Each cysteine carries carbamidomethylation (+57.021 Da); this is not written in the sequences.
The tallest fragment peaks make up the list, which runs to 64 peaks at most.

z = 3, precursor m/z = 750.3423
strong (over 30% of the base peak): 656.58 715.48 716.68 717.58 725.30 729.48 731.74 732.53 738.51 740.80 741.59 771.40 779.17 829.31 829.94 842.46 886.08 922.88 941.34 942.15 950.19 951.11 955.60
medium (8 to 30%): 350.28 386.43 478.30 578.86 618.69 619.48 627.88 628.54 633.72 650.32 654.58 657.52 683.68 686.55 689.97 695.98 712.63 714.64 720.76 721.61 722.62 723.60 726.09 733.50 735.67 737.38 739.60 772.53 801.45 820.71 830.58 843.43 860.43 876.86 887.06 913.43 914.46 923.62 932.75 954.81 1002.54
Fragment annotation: 771.40 is y7, 386.43 is y7^2+, 842.46 is y8 +A, 913.43 is y9 +A, 628.54 is y12^2+ +KDV, 721.61 is y14^2+ +EG, 779.17 is y15^2+ +D, 829.31 is y16^2+ +T, 886.08 is y17^2+ +L, 350.28 is b2 +YW, 1002.54 is b18^2+, 772.53 is y7 13C, 843.43 is y8 13C, 914.46 is y9 13C
Peptide: YWELTDEGKDVAAN(+0.98)GSHEAR
Match confidence: 0.80
Other contenders: something else (confidence 0.20)

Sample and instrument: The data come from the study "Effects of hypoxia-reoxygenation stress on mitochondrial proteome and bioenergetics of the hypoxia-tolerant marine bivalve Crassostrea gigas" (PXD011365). Organism(s): Magallana gigas. Conditions of this sample: material: gill mitochondria; extract: phosphoprotein-enriched mitochondrial proteins. Peptides were produced with trypsin as the protease. Fragment masses are of low resolution, good to about 0.5 m/z.